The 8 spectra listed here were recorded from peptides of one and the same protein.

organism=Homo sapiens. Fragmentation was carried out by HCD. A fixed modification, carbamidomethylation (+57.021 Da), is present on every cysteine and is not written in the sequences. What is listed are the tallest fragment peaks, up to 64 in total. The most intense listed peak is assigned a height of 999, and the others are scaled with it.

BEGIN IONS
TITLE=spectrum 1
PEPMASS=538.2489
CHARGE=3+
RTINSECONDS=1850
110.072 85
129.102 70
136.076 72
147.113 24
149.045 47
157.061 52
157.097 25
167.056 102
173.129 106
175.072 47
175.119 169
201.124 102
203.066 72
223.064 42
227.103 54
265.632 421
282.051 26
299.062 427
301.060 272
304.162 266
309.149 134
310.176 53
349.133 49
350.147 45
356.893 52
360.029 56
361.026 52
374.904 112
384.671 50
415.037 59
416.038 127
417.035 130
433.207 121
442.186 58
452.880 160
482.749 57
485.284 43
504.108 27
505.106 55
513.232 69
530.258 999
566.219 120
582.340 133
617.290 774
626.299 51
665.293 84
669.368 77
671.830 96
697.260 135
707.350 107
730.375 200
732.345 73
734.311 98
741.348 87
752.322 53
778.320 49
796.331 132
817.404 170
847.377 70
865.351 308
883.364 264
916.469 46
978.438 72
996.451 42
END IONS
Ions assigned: y4 at 530.258, y5 at 617.290, y4^2 at 265.632, b8-18 at 865.351, y2 at 304.162, b8 at 883.364, y6 at 730.375, y7 at 817.404, y1 at 175.119, b6 at 697.260, y5^2 at 309.149, b7 at 796.331, y3 at 433.207, int PDHTD at 566.219, int SL-28 at 173.129, int SL at 201.124, y13^2 at 741.348, imm. H at 110.072, int PDHTDV at 665.293, y13-18^2 at 732.345, b9-18 at 978.438, y4-17 at 513.232, b8^2 at 442.186, int PE at 227.103, y11-18^2 at 626.299, b7-18 at 778.320, b6^2 at 349.133, y8 at 916.469, int PDH at 350.147, b9 at 996.451
Sequence: MPDHTDVSLSPEER, 99%

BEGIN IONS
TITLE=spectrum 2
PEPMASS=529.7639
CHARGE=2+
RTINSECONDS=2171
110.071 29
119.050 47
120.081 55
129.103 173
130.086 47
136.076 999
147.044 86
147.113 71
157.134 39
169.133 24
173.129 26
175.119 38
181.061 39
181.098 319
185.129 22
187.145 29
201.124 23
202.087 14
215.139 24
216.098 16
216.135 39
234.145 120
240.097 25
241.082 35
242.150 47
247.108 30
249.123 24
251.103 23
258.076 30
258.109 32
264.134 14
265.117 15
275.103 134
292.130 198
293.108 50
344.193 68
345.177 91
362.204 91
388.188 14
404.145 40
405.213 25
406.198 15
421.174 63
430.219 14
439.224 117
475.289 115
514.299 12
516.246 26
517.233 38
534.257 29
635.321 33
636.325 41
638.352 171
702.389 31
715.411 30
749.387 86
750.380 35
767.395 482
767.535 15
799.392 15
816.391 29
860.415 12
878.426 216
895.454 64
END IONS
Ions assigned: imm. Y at 136.076, y6 at 767.395, y7-17 at 878.426, b2 at 292.130, y1-18 at 129.103, y5 at 638.352, b2-17 at 275.103, y2 at 234.145, y7-18^2 at 439.224, y4 at 475.289, y3 at 362.204, y3-17 at 345.177, y6-18 at 749.387, y1 at 147.113, y3-18 at 344.193, y7 at 895.454, b3 at 421.174, y1-17 at 130.086, int LQ at 242.150, b3-17 at 404.145, y2-18 at 216.135, int QE at 258.109, int QEYL at 534.257, int QE-18 at 240.097, int YLQ at 405.213, int QS at 216.098, int EYL at 406.198, int EYL-18 at 388.188, a2 at 264.134
Sequence: YQEYLQSK, 99%

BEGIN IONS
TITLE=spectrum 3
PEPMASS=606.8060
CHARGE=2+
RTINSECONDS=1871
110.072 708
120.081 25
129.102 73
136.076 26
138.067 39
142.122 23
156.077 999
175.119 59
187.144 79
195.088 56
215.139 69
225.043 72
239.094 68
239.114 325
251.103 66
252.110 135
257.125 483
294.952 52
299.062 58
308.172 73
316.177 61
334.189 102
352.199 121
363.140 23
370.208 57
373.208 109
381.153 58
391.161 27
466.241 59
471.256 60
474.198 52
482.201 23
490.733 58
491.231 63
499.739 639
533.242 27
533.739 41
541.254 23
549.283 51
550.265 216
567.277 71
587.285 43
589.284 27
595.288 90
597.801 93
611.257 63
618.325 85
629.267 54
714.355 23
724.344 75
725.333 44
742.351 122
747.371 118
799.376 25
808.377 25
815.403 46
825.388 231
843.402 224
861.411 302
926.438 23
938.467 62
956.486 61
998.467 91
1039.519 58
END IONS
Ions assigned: y1 at 156.077, imm. H at 110.072, y8^2 at 499.739, y2 at 257.125, y2-18 at 239.114, y7 at 861.411, b7-18 at 825.388, b7 at 843.402, y9^2 at 550.265, int HN at 252.110, b6 at 742.351, b3 at 352.199, y6 at 747.371, b3-18 at 334.189, prec-18^2 at 597.801, y8 at 998.467, b5 at 595.288, y5 at 618.325, a2 at 187.144, b6-18 at 724.344, b2 at 215.139, y8-17^2 at 491.231, b8-18 at 938.467, b8 at 956.486, y4 at 471.256, b4 at 466.241, y8-18^2 at 490.733, b9-18 at 1039.519, int HNE at 381.153, y3 at 370.208, a7 at 815.403, b6-17 at 725.333, y1-18 at 138.067, int NEF at 391.161, imm. F at 120.081, y9-18^2 at 541.254, int THNE at 482.201, a6 at 714.355, int HNE-18 at 363.140
Sequence: LTHNEFTITH, 99%

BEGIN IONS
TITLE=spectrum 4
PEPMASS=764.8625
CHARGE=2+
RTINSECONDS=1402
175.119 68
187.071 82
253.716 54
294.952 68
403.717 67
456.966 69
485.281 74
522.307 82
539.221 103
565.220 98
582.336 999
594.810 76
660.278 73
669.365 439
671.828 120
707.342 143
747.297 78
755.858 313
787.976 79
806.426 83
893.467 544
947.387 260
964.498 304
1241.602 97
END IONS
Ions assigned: y5 at 582.336, y8 at 893.467, y6 at 669.365, prec-18^2 at 755.858, y9 at 964.498, b9 at 947.387, y13^2 at 707.342, y12^2 at 671.828, b5 at 565.220, y11 at 1241.602, y7 at 806.426, b2 at 187.071, y4 at 485.281, y1 at 175.119, y7^2 at 403.717
Sequence: DATNYASHSPPVNR, 99%

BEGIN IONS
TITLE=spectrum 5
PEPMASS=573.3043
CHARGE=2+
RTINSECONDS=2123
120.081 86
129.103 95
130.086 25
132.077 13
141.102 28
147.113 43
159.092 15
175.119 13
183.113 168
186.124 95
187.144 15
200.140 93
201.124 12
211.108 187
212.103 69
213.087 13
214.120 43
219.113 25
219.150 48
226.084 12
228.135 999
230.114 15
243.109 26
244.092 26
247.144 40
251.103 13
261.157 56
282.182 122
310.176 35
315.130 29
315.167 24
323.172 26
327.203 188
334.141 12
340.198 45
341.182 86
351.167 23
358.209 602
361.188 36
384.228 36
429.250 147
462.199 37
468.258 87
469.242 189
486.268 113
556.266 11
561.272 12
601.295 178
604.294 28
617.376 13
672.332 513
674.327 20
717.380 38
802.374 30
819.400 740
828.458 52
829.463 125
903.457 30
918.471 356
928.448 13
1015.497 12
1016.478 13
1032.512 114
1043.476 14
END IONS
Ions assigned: b2 at 228.135, y7 at 819.400, y3 at 358.209, y6 at 672.332, y8 at 918.471, y4-17 at 469.242, b3 at 327.203, b2-17 at 211.108, y5 at 601.295, y9 at 1032.512, y4 at 486.268, y1-18 at 129.103, int NV-28 at 186.124, a2 at 200.140, y4-18 at 468.258, imm. F at 120.081, y3-17 at 341.182, int PN at 212.103, y2 at 261.157, int VF-28 at 219.150, y3-18 at 340.198, int NV at 214.120, y1 at 147.113, int VF at 247.144, int FADQ at 462.199, int NVF at 361.188, b3-17 at 310.176, y7-17 at 802.374, int ADQ at 315.130, int DQ at 244.092, int FA at 219.113, y1-17 at 130.086, int FAD at 334.141
Sequence: LNVFADQPNK, 99%

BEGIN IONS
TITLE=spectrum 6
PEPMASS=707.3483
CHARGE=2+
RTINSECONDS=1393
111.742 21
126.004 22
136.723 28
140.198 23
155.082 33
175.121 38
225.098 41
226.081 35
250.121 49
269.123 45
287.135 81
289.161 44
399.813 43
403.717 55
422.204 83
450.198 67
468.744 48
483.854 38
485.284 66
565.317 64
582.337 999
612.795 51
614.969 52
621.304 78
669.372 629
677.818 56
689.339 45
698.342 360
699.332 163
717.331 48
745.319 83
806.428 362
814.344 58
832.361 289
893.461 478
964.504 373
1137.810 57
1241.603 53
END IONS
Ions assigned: y5 at 582.337, y6 at 669.372, y8 at 893.461, y9 at 964.504, y7 at 806.428, prec-18^2 at 698.342, b8 at 832.361, a4 at 422.204, b7 at 745.319, b3 at 287.135, y11^2 at 621.304, b4 at 450.198, y4 at 485.284, y5-17 at 565.317, b8-18 at 814.344, y7^2 at 403.717, y11 at 1241.603, y11-17^2 at 612.795, a7 at 717.331, b3-18 at 269.123, y2 at 289.161, int SH at 225.098, y1 at 175.121, b2-18 at 155.082
Sequence: ATNYASHSPPVNR, 99%

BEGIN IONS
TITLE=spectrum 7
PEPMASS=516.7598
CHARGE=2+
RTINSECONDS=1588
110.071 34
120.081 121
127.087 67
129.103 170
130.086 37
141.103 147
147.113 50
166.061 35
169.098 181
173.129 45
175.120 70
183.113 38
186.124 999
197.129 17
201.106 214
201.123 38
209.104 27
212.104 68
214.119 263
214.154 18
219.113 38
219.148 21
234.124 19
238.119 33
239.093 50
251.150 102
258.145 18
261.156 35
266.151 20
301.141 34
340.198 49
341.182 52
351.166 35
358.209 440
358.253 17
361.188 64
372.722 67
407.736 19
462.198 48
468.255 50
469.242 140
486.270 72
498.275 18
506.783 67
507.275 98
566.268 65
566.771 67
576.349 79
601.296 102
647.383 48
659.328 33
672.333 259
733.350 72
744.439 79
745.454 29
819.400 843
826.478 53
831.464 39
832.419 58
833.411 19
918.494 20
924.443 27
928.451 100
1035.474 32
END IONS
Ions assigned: a2 at 186.124, y7 at 819.400, y3 at 358.209, b2 at 214.119, y6 at 672.333, y1-18 at 129.103, y4-17 at 469.242, imm. F at 120.081, y5 at 601.296, y4 at 486.270, int PN at 212.104, b3 at 361.188, y3-17 at 341.182, y4-18 at 468.255, y1 at 147.113, y3-18 at 340.198, int FADQ at 462.198, int FA at 219.113, y1-17 at 130.086, y2 at 261.156
Sequence: NVFADQPNK, 99%

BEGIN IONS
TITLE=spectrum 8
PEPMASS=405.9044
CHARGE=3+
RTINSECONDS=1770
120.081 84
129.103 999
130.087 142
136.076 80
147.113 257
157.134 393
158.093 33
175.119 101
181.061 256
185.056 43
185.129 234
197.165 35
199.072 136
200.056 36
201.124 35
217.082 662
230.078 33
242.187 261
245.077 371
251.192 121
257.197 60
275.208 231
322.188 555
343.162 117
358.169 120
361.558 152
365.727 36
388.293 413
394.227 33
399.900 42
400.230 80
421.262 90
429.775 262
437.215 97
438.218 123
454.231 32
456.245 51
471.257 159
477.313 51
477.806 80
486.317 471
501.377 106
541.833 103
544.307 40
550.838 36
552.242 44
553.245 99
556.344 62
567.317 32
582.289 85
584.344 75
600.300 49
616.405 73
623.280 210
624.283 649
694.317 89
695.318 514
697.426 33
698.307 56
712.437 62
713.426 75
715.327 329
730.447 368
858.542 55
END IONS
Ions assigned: y1-18 at 129.103, a2 at 217.082, y8^2 at 486.317, y3 at 388.293, b2 at 245.077, y6 at 730.447, b6 at 715.327, y7^2 at 429.775, int LK at 242.187, y1 at 147.113, y2 at 275.208, b8^2 at 471.257, y1-17 at 130.087, y4^2 at 251.192, b6^2 at 358.169, int NDL at 343.162, y4 at 501.377, y9-18^2 at 541.833, y7-17^2 at 421.262, b5-18 at 582.289, y8-17^2 at 477.806, prec-17^3 at 400.230, y6-17 at 713.426, y5 at 616.405, y6-18 at 712.437, y2-18 at 257.197, b6-17 at 698.307, y7 at 858.542, int NDLL at 456.245, y8-18^2 at 477.313, b5 at 600.300, prec-18^3 at 399.900, y9^2 at 550.838, y6^2 at 365.727, int ND at 230.078
Sequence: DELKNDLLKK, 99%

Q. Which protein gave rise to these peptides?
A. AMSH-like protease (STAMBPL1, Q96FJ0).

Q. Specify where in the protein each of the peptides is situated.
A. MPDHTDVSLSPEER (16-29), DELKNDLLKK (119-128), YQEYLQSK (133-140), LNVFADQPNK (223-232), NVFADQPNK (224-232), DATNYASHSPPVNR (234-247), ATNYASHSPPVNR (235-247), LTHNEFTITH (301-310).

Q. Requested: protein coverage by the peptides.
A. Together they cover 66 out of 436 residues (15%).